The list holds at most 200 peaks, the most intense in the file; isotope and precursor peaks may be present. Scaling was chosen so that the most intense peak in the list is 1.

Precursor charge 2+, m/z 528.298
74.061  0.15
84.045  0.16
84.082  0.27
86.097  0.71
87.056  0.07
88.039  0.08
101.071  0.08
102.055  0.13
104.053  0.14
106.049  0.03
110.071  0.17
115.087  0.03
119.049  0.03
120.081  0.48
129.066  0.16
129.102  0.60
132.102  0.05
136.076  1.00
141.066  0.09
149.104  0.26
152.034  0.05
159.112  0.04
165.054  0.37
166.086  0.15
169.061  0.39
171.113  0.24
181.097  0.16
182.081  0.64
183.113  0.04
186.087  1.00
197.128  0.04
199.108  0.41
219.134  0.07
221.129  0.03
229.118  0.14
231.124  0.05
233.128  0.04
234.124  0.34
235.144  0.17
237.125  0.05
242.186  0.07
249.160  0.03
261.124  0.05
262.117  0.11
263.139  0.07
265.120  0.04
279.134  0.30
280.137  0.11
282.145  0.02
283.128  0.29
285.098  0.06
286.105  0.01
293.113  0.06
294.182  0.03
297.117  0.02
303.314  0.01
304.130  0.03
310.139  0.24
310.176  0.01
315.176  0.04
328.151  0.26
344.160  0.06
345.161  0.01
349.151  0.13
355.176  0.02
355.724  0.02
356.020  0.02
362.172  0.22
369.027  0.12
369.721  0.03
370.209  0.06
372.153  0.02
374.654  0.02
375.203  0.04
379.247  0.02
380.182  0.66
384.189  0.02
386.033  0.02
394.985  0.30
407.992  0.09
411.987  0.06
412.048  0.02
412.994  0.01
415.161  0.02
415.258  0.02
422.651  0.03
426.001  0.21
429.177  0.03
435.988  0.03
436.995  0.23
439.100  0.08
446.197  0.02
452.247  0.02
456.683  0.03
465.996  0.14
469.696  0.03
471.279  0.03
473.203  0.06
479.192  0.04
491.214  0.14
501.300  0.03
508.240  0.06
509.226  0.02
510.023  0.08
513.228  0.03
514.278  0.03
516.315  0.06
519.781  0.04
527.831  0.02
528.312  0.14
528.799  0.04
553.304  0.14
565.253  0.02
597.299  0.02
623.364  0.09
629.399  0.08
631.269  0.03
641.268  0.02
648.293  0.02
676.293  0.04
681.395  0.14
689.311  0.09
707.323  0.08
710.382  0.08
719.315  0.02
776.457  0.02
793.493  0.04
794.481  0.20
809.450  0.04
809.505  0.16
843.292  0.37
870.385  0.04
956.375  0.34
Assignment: NFLKTGTKF (90%)
Modified residues: none | Molecular formula: C50H78N12O13 | Theoretical neutral mass: 1054.5811 Da | Intensity explained: 18% | Cleavages seen: 7 of 8 | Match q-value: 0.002 | Measured neutral mass: 1054.581 Da | Order not fixed by the main ion series: G6-T7
What each peak is:
- 74.061: imm(T)
- 84.082: imm(K-NH3)
- 86.097: imm(L/I)
- 87.056: a1
- 120.081: imm(F)
- 166.086: y1
- 234.124: a2
- 262.117: b2
- 294.182: y2
- 375.203: b3
- 452.247: y4
- 471.279: y8^2
- 519.781: precursor-NH3^2
- 553.304: y5
- 681.395: y6
- 776.457: y7-H2O
- 794.481: y7

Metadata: Material from Homo sapiens was analysed. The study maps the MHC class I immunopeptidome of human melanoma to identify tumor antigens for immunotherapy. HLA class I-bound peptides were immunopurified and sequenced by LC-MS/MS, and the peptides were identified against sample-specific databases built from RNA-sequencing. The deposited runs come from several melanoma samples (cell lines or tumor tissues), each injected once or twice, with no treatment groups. Recorded for this sample: extract: MHC class I immunoprecipitated peptides. No digest: the peptides were measured without adding a protease. Recorded on orbitrap.